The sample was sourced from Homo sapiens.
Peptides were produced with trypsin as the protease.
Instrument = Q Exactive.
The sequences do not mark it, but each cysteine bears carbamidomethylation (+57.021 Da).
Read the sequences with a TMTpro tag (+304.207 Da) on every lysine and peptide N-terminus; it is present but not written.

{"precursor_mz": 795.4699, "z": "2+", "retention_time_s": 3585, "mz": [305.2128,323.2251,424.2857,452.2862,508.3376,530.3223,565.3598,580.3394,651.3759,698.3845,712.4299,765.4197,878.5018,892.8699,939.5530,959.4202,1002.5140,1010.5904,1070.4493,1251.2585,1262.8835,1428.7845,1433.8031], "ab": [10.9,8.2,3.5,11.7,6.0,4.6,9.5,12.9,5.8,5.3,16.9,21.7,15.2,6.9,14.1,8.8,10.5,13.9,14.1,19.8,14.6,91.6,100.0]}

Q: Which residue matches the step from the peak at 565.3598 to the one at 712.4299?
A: The gap comes to 147.0701. The residue that fits is phenylalanine (F), residue mass 147.0684.

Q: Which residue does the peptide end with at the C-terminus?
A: Lysine (K)

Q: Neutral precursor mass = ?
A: Mass (neutral) 1588.925 Da, computed as (m/z − 1.00728) × 2.

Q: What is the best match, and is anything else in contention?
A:
* FQANIFNK [confident, 99%]

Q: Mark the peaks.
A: [(765.4197, "b4+"), (712.4299, "y3+"), (878.5018, "b5+"), (939.5530, "y5+"), (1010.5904, "y6+"), (580.3394, "b2+"), (305.2128, "intact tag"), (565.3598, "y2+"), (651.3759, "b3+"), (424.2857, "a1+")]

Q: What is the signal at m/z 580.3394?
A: The peak at m/z 580.3394 is assigned to b2+, which represents the first 2 residues (FQ), charge 1+.

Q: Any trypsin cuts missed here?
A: No site was missed.

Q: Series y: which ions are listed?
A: y2, y3, y5 and y6.

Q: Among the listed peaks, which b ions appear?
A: b2, b3, b4 and b5.